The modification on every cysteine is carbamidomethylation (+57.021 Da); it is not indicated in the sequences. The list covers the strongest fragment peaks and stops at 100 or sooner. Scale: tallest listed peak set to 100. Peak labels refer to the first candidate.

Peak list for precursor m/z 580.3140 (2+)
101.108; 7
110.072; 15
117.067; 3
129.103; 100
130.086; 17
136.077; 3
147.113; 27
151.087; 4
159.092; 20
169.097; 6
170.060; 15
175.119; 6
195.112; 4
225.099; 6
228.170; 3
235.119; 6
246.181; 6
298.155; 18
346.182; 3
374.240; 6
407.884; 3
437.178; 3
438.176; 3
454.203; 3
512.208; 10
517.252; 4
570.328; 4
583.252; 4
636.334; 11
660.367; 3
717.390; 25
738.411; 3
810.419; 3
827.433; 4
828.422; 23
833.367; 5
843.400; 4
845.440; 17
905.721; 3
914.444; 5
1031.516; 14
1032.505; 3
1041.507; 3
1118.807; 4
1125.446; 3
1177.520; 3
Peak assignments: 147.11 is y1; 246.18 is y2; 374.24 is y4; 660.37 is y7; 717.39 is y8; 845.44 is y9; 1031.52 is y10; 843.40 is b8; 914.44 is b9; 129.10 is y1-H2O; 130.09 is y1-NH3; 228.17 is y2-H2O; 827.43 is y9-H2O; 828.42 is y9-NH3; 298.16 is b2-NH3; 101.11 is a1; 159.09 is imm W
Shortlist:
  KWQGSAQGAVK [99%]
Elemental formula: C51H82N16O15; Monoisotopic mass: 1158.6146 Da; Precursor mass error: -1.0 ppm; Matched intensity: 67%; Neutral mass: 1158.613 Da; Order not shown by the fragments: S5-Q7

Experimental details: The material is from Neurospora crassa. Sample conditions: strain: FGSC 2489; genotype: wild type; medium: Vogel's salts, pre-grown on 2% sucrose; treatment: cellobiose; dose: 0.5%; time: 2 minute. enzyme=trypsin. Instrument of acquisition: Q Exactive.